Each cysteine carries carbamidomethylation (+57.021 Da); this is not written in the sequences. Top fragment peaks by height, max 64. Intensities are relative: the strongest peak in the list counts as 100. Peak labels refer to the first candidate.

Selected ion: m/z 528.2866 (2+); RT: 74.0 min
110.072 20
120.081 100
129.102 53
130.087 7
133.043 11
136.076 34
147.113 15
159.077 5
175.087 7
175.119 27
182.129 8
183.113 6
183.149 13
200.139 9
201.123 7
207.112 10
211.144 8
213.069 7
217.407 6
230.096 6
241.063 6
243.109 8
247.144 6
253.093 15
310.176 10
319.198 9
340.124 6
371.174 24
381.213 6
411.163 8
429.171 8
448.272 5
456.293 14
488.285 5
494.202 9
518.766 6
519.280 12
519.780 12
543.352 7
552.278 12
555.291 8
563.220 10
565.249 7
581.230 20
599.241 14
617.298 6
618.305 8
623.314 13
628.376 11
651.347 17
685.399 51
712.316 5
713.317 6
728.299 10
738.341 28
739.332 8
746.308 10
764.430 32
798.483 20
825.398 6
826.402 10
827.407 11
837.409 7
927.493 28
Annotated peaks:
175.12,y1
456.29,y4
628.38,y6
685.40,y7
798.48,y8
448.27,y9^2
371.17,b3
133.04,a1
230.10,a2
519.28,precursor-H2O^2
519.78,precursor-H2O^2 isotope
Rank 1: CPLGTAPALR
Confidence: very high, 99%
PTMs: only the fixed ones
Chemical formula: C45H78N14O13S
Calculated mass: 1054.5593 Da
Precursor mass error: -0.7 ppm
Source protein: CRACD-like protein (CRACDL, Q6NV74)
Protein's organism: Homo sapiens
Precursor neutral mass: 1054.559 Da

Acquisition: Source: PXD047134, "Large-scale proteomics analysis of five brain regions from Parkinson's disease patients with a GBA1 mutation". Taxon: Homo sapiens. Conditions of this sample: material: brain tissue; clinical group: idiopathic Parkinson's disease. Proteins were cut into peptides with trypsin. Mass spectrometer: Q Exactive HF. Fragmentation method: HCD.